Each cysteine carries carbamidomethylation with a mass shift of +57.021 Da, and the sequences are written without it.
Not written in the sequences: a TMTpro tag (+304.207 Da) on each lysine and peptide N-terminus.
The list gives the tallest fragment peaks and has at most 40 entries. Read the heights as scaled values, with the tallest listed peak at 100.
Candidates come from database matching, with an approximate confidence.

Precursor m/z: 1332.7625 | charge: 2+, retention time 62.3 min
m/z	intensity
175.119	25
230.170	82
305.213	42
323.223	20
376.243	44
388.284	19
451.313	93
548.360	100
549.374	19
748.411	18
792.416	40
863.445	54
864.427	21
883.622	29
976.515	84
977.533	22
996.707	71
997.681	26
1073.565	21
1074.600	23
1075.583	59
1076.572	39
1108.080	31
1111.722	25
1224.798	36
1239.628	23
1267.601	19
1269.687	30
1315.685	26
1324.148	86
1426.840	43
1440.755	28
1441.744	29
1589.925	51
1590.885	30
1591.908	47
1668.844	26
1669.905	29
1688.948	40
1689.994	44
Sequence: AGTEEAIVYSDIDLKK 0.99
Modifications: only the fixed ones | Precursor mass error: -3.7 ppm | Matched intensity: 44% | Bond coverage: 11 of 15 | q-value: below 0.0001 | Protein's organism: Homo sapiens | Measured neutral mass: 2663.510 Da | Stretches of unproven order: G2-E5, S10-D11
Explained peaks:
| m/z | ion |
|---|---|
| 451.31 | y1 |
| 976.52 | b7 |
| 996.71 | y3 |
| 1075.58 | b8 |
| 863.45 | b6 |
| 1589.93 | y8 |
| 376.24 | b1 |
| 1426.84 | y7 |
| 305.21 | whole tag |
| 792.42 | b5 |
| 1224.80 | y5 |
| 883.62 | y2 |
| 1668.84 | b13 |
| 1111.72 | y4 |

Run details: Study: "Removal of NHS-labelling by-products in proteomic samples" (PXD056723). Species in the dataset: Homo sapiens and Bos taurus. Experimental condition: strain: Expi293; material: cell line tryptic peptides; treatment: Tris quench. Protease: trypsin. Instrument: Orbitrap Ascend, HCD.